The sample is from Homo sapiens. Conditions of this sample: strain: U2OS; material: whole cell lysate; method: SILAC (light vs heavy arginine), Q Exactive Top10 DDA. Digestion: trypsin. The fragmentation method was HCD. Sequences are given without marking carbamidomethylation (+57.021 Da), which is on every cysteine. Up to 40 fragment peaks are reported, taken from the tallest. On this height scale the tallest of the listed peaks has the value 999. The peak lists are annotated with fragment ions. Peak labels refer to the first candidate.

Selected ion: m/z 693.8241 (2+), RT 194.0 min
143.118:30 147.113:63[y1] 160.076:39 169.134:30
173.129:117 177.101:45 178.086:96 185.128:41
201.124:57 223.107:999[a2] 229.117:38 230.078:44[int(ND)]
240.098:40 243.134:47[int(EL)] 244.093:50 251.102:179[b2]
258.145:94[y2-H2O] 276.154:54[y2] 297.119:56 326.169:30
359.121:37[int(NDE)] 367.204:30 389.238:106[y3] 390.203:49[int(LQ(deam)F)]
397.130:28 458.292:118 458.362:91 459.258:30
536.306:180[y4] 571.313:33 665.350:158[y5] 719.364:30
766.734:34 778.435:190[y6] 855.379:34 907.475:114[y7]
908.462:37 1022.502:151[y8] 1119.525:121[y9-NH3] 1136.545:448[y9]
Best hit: SYNDELQ(deam)FLEK, almost certain
Calculated mass: 1385.6351 Da
Bonds covered: 9 of 10
Source protein: RNA-splicing ligase RtcB homolog (RTCB, Q9Y3I0)
Protein positions: 4-14